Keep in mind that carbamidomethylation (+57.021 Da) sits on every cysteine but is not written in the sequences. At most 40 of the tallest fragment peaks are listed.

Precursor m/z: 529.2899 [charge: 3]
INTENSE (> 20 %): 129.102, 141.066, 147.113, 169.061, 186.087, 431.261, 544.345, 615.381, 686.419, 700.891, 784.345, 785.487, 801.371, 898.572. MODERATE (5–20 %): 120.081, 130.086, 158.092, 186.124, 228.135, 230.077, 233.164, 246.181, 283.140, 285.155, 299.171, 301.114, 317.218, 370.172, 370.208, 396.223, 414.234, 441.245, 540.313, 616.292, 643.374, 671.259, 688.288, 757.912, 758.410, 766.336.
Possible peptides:
  ANDSDGKLVAAINAVK (prob. 99%)
Mods: none; Chemical formula: C67H116N20O24; Calculated mass: 1584.8471 Da; Error: +0.5 ppm; Matched intensity: 86%; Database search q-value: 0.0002; Residues the ladder does not order: S4-K7
Ions assigned: 686.42 -> y7, 129.10 -> y1-H2O, 615.38 -> y6, 186.09 -> b2, 785.49 -> y8, 544.35 -> y5, 898.57 -> y9, 431.26 -> y4, 169.06 -> b2-NH3, 784.35 -> b8-NH3, 801.37 -> b8, 700.89 -> y14++, 147.11 -> y1, 186.12 -> GK internal, 299.17 -> AIN internal, 370.21 -> AAIN internal, 317.22 -> y3, 414.23 -> y4-NH3, 130.09 -> y1-NH3, 246.18 -> y2, 158.09 -> a2, 688.29 -> b7, 230.08 -> ND internal, 643.37 -> y13++, 671.26 -> b7-NH3, 301.11 -> b3, 758.41 -> y15++ 13C, 228.14 -> IN internal, 757.91 -> y15++, 285.16 -> NAV internal

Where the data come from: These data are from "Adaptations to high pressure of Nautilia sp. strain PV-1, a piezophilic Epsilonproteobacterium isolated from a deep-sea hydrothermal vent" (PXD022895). The sample analysed here came from Nautilia sp. PV-1. Sample conditions: strain: PV-1; material: cells; genome: NZ_CP026530. The protease here was trypsin. The mass spectrometer used for acquisition was Q Exactive HF.